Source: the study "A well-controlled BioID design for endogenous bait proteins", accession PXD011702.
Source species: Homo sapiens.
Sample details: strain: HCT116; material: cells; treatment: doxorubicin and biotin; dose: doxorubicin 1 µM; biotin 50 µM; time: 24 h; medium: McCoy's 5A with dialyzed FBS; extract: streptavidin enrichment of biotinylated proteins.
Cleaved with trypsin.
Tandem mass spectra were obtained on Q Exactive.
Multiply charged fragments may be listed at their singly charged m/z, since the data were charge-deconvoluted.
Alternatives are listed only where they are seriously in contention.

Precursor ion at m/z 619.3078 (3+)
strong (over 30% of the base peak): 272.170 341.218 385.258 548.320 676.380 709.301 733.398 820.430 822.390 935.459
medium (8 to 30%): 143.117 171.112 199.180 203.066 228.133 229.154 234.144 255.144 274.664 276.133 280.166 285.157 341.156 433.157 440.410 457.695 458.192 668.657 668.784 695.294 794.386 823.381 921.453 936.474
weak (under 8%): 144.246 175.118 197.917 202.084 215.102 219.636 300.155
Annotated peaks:
175.118  y1
272.170  y2
385.258  y3
548.320  y4
274.664  y4++
676.380  y6
733.398  y7
820.430  y8
935.459  y9
823.381  y14++
433.157  b3
709.301  b5
822.390  b6
921.453  b7
255.144  y2-NH3
202.084  SGG internal
203.066  DS internal
215.102  VD internal
Proposed sequence: LPC[+119.0041]IYLVDSGGAYLPR
Certainty: very likely
Other possibilities: -
Modified residues: cysteinylation on C3; Elemental formula: C83H130N20O24S2; Calculated mass: 1854.9008 Da; Error: +0.4 ppm; Intensity explained: 72%; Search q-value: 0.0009; Observed mass: 1854.902 Da